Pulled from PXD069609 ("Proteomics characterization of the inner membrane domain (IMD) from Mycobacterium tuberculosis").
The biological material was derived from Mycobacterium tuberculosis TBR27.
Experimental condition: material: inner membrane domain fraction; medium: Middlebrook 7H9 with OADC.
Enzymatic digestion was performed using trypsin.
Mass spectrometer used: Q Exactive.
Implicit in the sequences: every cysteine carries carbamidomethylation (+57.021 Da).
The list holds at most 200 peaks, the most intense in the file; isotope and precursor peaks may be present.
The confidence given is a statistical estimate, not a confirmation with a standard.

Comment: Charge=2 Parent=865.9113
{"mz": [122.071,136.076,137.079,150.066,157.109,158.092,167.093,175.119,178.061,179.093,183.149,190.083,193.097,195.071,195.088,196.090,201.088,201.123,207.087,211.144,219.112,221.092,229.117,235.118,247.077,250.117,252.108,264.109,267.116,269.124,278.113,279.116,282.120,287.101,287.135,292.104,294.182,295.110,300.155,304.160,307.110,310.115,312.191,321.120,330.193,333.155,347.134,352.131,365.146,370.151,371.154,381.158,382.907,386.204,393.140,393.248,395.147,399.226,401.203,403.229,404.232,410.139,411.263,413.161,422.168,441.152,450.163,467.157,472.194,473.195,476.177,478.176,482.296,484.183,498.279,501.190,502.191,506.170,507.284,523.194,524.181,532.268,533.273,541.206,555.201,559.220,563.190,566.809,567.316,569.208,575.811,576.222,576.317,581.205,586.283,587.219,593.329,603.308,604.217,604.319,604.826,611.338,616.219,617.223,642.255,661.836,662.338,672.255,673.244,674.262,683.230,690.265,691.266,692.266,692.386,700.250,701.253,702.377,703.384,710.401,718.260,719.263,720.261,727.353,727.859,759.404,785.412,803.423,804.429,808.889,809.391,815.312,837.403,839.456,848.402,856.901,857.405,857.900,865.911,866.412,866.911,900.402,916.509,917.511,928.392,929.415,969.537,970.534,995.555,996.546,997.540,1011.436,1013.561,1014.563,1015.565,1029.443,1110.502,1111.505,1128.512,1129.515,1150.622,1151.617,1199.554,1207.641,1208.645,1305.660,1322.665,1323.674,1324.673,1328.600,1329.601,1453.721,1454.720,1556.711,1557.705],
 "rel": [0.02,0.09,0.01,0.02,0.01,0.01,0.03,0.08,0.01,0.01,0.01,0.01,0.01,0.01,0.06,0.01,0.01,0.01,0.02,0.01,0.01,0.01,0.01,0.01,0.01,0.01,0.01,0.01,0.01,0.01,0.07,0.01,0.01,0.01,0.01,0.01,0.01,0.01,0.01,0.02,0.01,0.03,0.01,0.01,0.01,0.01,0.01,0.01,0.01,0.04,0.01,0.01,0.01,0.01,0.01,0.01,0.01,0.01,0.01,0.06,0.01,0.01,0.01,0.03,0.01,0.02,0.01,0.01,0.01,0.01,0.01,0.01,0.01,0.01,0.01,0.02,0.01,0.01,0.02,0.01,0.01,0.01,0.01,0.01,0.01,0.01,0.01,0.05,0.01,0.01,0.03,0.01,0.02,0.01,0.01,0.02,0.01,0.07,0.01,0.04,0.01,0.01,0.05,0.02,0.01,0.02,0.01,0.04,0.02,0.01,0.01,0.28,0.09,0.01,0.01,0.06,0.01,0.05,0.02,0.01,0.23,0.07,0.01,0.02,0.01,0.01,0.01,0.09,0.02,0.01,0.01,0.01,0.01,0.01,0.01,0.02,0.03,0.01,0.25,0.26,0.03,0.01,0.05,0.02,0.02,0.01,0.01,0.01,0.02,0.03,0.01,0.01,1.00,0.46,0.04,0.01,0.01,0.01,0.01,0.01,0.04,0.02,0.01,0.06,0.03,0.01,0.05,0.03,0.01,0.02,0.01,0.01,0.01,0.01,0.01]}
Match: GGYMDGHPLTVAEVER (prob. 99%)
Modified residues: none
Elemental formula: C74H115N21O25S
Calculated monoisotopic mass: 1729.8094 Da
Error: -0.8 ppm
Intensity explained: 89%
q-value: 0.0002
Precursor neutral mass: 1729.808 Da
Fragment matches: [(175.119, "y1 +R"), (304.160, "y2 +E"), (403.229, "y3 +V"), (532.268, "y4 +E"), (603.308, "y5 +A"), (702.377, "y6 +V"), (803.423, "y7 +T"), (916.509, "y8 +L"), (1013.561, "y9 +P"), (507.284, "y9++"), (1150.622, "y10 +H"), (575.811, "y10++"), (1207.641, "y11 +G"), (604.319, "y11++"), (1322.665, "y12 +D"), (661.836, "y12++"), (1453.721, "y13 +M"), (727.353, "y13++"), (808.889, "y14++ +Y"), (837.403, "y15++ +G"), (278.113, "b3 +GGY"), (524.181, "b5 +MD"), (581.205, "b6 +G"), (718.260, "b7 +H"), (815.312, "b8 +P"), (928.392, "b9 +L"), (1029.443, "b10 +T"), (1128.512, "b11 +V"), (1199.554, "b12 +A"), (1328.600, "b13 +E"), (1556.711, "b15 +VE"), (157.109, "y1-H2O"), (158.092, "y1-NH3"), (287.135, "y2-NH3"), (386.204, "y3-NH3"), (586.283, "y5-NH3"), (785.412, "y7-H2O"), (995.555, "y9-H2O"), (498.279, "y9-H2O++"), (566.809, "y10-H2O++"), (506.170, "b5-H2O"), (563.190, "b6-H2O"), (700.250, "b7-H2O"), (1011.436, "b10-H2O"), (1110.502, "b11-H2O"), (250.117, "a3"), (690.265, "a7"), (900.402, "a9"), (856.901, "parent-H2O++"), (857.405, "parent-NH3++"), (865.911, "parent++"), (167.093, "int GH-CO"), (183.149, "int PL-CO"), (193.097, "int GY-CO"), (195.088, "int GH"), (201.088, "int AE"), (201.123, "int TV"), (211.144, "int PL"), (221.092, "int GY"), (229.117, "int EV"), (235.118, "int HP"), (247.077, "int MD"), (267.116, "int YM-CO"), (294.182, "int PLT-H2O"), (295.110, "int YM"), (300.155, "int VAE"), (310.115, "int DGH"), (312.191, "int PLT"), (352.131, "int GYM"), (399.226, "int VAEV"), (401.203, "int TVAE"), (410.139, "int YMD"), (411.263, "int PLTV"), (441.152, "int MDGH"), (467.157, "int GYMD"), (482.296, "int PLTVA"), (611.338, "int PLTVAE"), (136.076, "immonium Y"), (137.079, "immonium Y isotope"), (196.090, "int GH isotope"), (279.116, "b3 isotope"), (404.232, "y3 isotope"), (533.273, "y4 isotope"), (567.316, "y10-H2O++ isotope"), (576.317, "y10++ isotope"), (604.826, "y11++ isotope"), (662.338, "y12++ isotope"), (691.266, "a7 isotope"), (692.266, "a7 2nd isotope"), (701.253, "b7-H2O isotope"), (703.384, "y6 isotope"), (719.263, "b7 isotope"), (720.261, "b7 2nd isotope"), (727.859, "y13++ isotope"), (804.429, "y7 isotope"), (809.391, "y14++ isotope"), (857.900, "parent-NH3++ isotope"), (866.412, "parent++ isotope"), (866.911, "parent++ 2nd isotope"), (917.511, "y8 isotope"), (996.546, "y9-H2O isotope"), (997.540, "y9-H2O 2nd isotope"), (1014.563, "y9 isotope"), (1015.565, "y9 2nd isotope"), (1111.505, "b11-H2O isotope"), (1129.515, "b11 isotope"), (1151.617, "y10 isotope"), (1208.645, "y11 isotope"), (1323.674, "y12 isotope"), (1324.673, "y12 2nd isotope"), (1329.601, "b13 isotope"), (1454.720, "y13 isotope"), (1557.705, "b15 isotope")]